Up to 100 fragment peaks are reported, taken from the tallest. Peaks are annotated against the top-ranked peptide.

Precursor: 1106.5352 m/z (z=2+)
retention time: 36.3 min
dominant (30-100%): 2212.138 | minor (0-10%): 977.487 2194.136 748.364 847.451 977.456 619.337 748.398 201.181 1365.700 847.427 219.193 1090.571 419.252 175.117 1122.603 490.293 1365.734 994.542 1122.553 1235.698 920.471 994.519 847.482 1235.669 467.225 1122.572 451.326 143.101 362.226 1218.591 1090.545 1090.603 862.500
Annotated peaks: y1 +R (175.117) | y3 +YE (467.225) | y8 (977.456) | y9 +L (1090.545) | y10 +Q (1218.591) | y11 +F (1365.700) | b2 +(itraq8)-GG (419.252) | b3 +A (490.293) | b4 +E (619.337) | b5 +E (748.364) | b6 +V (847.451) | b7 +F (994.519) | b8 +Q (1122.572) | b9 +L (1235.669)
Ranked matches:
1. (itraq8)-GGAEEVFQLGPLNEYER, firm, 99%
Modifications: an iTRAQ 8-plex tag on the N-terminus
Mass error: -25.1 ppm
Explained intensity: 17%
Cleavages seen: 10 of 16
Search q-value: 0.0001
Measured neutral mass: 2211.056 Da
Stretches of unproven order: G1-G2, G10-E14, Y15-E16

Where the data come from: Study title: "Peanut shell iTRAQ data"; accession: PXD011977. The material is from Arachis hypogaea. Protein digestion was performed with trypsin. The peptides were measured on TripleTOF 5600.